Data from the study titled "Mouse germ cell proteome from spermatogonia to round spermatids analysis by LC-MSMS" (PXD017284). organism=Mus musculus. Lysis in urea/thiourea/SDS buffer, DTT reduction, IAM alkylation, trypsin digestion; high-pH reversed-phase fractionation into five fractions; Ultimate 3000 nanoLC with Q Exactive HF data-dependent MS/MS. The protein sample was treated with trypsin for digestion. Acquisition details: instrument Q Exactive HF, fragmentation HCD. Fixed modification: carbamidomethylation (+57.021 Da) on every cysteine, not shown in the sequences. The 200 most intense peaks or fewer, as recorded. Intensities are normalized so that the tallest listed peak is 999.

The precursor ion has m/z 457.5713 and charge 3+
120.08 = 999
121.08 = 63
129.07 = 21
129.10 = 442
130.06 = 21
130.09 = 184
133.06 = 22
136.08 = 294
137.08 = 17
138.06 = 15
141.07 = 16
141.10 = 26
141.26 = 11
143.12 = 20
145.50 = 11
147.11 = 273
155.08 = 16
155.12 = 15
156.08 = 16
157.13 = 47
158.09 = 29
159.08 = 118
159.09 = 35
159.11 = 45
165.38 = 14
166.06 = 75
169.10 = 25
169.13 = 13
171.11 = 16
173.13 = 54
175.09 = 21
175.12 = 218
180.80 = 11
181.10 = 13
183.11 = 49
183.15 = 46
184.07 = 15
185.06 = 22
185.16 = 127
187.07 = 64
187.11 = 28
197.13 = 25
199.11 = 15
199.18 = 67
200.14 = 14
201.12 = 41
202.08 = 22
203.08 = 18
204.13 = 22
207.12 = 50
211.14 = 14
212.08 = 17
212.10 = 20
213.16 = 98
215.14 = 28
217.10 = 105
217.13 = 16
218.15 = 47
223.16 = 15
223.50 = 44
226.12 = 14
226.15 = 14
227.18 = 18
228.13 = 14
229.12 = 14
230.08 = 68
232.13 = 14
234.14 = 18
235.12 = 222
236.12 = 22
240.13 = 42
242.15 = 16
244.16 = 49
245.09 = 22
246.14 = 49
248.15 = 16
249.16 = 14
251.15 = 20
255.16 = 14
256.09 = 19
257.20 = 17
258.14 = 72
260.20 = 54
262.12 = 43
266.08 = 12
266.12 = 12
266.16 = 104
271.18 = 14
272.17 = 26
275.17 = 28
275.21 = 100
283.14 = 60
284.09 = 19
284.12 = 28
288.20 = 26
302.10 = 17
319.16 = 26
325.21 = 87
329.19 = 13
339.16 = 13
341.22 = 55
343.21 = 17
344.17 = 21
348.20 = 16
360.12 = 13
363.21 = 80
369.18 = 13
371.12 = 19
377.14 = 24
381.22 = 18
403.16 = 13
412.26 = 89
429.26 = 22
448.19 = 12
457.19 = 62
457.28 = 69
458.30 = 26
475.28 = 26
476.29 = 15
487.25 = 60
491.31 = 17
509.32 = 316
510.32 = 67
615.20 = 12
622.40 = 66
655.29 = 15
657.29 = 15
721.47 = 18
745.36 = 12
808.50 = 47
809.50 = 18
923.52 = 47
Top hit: FNDADSVLPHKK
Match probability: 0.99
PTMs: none; Chemical formula: C61H95N17O19; Monoisotopic mass: 1369.6990 Da; Precursor error: -5.1 ppm; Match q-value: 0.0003; Source protein: Tyrosyl-DNA phosphodiesterase 1 (Tdp1, Q8BJ37); Organism: Mus musculus; Neutral mass: 1369.692 Da
What each peak is:
ion	m/z
Imm-F	120.08
y1-H2O	129.10
y4	509.32
y1	147.11
y1-NH3	130.09
y2	275.21
y3	412.26
internal PHK	363.21
y4 isotope	510.32
y5	622.40
Imm-F isotope	121.08
y7	808.50
y8	923.52
b2	262.12
b3	377.14
b2-NH3	245.09
y6	721.47
y7 isotope	809.50
y2-H2O	257.20
internal DAD	302.10
internal LPH	348.20
internal LPHK	476.29
y4(2+)	255.16
b3-NH3	360.12